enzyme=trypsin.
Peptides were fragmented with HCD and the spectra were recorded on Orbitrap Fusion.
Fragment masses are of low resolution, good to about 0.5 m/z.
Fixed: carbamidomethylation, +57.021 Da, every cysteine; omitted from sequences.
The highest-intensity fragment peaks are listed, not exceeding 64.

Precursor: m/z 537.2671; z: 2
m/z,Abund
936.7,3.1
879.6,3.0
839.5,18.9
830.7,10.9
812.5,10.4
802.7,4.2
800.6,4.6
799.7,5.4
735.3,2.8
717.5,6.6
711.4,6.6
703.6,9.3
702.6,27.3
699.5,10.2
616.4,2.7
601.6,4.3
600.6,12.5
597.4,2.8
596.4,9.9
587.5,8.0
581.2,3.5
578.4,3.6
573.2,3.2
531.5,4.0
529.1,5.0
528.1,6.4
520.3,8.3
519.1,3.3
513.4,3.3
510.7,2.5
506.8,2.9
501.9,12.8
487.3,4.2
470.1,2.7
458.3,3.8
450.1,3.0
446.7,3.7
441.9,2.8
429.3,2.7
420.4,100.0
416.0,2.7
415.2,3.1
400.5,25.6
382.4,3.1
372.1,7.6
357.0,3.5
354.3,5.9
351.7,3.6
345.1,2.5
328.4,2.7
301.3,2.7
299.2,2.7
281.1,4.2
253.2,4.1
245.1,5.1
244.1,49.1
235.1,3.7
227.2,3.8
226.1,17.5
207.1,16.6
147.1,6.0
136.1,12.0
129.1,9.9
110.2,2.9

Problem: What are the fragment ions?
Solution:
| m/z | ion |
|---|---|
| 110.2 | imm(H) |
| 129.1 | y1-H2O |
| 136.1 | imm(Y) |
| 147.1 | y1 |
| 207.1 | a2 |
| 226.1 | y2-H2O |
| 235.1 | b2 |
| 244.1 | y2 |
| 354.3 | b3-H2O |
| 372.1 | b3 |
| 420.4 | y7 2+ |
| 458.3 | y4 |
| 487.3 | b4 |
| 501.9 | y8 2+ |
| 587.5 | y5 |
| 616.4 | b5 |
| 699.5 | b6-H2O |
| 702.6 | y6 |
| 703.6 | y6 13C |
| 717.5 | b6 |
| 812.5 | b7-H2O |
| 830.7 | b7 |
| 839.5 | y7 |

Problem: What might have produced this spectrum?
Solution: AYHDETLPK
Estimated probability: 99%

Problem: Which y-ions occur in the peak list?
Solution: y1, y2, y4, y5, y6, y7 and y8.

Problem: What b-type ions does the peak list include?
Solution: b2, b3, b4, b5, b6 and b7.

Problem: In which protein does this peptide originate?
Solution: Phosphomethylpyrimidine synthase (thiC, A0AAX3WLL3), residues 548 to 556.